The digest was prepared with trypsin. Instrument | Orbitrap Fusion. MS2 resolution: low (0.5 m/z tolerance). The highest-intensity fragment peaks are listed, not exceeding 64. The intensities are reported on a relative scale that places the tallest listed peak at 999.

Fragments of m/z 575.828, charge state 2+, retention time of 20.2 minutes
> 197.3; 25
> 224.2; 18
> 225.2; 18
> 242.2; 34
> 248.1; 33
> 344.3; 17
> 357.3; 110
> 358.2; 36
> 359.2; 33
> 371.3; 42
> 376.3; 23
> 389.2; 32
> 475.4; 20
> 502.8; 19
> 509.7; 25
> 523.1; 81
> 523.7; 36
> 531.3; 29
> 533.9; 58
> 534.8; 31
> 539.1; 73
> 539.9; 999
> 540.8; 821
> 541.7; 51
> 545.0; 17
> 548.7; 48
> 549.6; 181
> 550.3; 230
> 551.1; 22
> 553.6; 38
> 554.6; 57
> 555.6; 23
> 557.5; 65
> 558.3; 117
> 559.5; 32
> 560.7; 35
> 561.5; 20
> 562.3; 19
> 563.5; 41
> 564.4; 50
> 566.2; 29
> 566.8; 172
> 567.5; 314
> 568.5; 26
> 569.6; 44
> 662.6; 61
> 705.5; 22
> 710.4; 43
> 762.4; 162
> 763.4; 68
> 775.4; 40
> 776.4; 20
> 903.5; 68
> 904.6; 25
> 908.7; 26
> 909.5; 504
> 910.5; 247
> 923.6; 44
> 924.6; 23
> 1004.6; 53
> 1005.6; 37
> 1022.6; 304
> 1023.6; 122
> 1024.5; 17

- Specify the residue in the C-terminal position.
  K, lysine.

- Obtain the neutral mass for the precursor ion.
  Computed: 1149.641 Da. Method: (m/z − 1.00728) × 2.

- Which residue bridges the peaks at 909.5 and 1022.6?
  With a residue mass of 113.1, leucine or isoleucine (L/I) matches the gap of 113.1.

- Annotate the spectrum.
  248.1 = y2 +TK | 376.3 = y3 +Q | 475.4 = y4 +V | 705.5 = y6 +ET | 762.4 = y7 +G | 909.5 = y8 +F | 1022.6 = y9 +L | 242.2 = b2 +KL | 389.2 = b3 +F | 775.4 = b7 | 903.5 = b8 +Q | 224.2 = b2-H2O | 225.2 = b2-NH3 | 371.3 = b3-H2O | 558.3 = b5-NH3 or y5-H2O | 566.8 = precursor-H2O(2+) | 763.4 = y7 isotope | 776.4 = b7 isotope | 904.6 = b8 isotope | 910.5 = y8 isotope | 1023.6 = y9 isotope

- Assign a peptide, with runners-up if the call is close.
  KLFGETVQTK - 99%

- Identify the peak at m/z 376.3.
  m/z 376.3: y3, the last 3 residues (QTK), charge 1+.